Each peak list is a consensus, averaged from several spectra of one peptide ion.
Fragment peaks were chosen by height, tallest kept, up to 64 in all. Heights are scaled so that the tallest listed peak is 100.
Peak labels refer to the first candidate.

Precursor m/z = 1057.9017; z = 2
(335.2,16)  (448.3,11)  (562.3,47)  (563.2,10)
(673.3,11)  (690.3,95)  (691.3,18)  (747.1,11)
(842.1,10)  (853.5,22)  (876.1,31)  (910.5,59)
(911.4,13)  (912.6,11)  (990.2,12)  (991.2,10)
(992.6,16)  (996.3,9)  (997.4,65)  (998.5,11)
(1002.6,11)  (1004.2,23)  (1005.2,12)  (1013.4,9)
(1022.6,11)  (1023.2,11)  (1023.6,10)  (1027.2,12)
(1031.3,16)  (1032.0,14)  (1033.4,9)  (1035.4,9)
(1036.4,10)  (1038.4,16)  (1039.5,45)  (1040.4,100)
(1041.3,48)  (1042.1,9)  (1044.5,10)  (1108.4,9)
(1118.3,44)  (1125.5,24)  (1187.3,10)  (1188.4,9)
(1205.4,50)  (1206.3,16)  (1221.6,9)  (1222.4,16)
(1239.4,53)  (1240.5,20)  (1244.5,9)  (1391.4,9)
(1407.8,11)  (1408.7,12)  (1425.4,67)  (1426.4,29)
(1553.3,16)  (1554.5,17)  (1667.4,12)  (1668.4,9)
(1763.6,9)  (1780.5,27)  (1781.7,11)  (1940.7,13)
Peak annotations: 335.2 -> y2, 448.3 -> y3, 562.3 -> y4, 690.3 -> y5, 853.5 -> y6, 910.5 -> y7, 997.4 -> y8, 1125.5 -> y9, 1239.4 -> y10, 1554.5 -> y13, 842.1 -> y14^2+, 747.1 -> b6, 876.1 -> b7, 990.2 -> b8, 1118.3 -> b9, 1205.4 -> b10, 1553.3 -> b13, 1667.4 -> b14, 1780.5 -> b15, 1940.7 -> b16, 1108.4 -> y9-NH3, 1222.4 -> y10-NH3, 1187.3 -> b10-H2O, 1763.6 -> b15-NH3, 673.3 -> y5-NH3 or b5-NH3, 1425.4 -> b12 or y12, 563.2 -> y4 isotope, 691.3 -> y5 isotope, 911.4 -> y7 isotope, 998.5 -> y8 isotope, 1188.4 -> b10-H2O isotope, 1206.3 -> b10 isotope, 1240.5 -> y10 isotope, 1668.4 -> b14 isotope, 1781.7 -> b15 isotope
Call: C[+39.9949]EC[+57.0215]QEGENQSGYQNLC[+57.0215]R, probability 0.99
Calculated mass: 2113.7888 Da
Intensity explained: 63%
Bond coverage: 13 of 16
Order taken from the database: C1-C3, E5-G6

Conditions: The sample originates from Rattus norvegicus. The spectra were recorded with CID fragmentation. The fragment scans are low resolution (about ±0.5 m/z).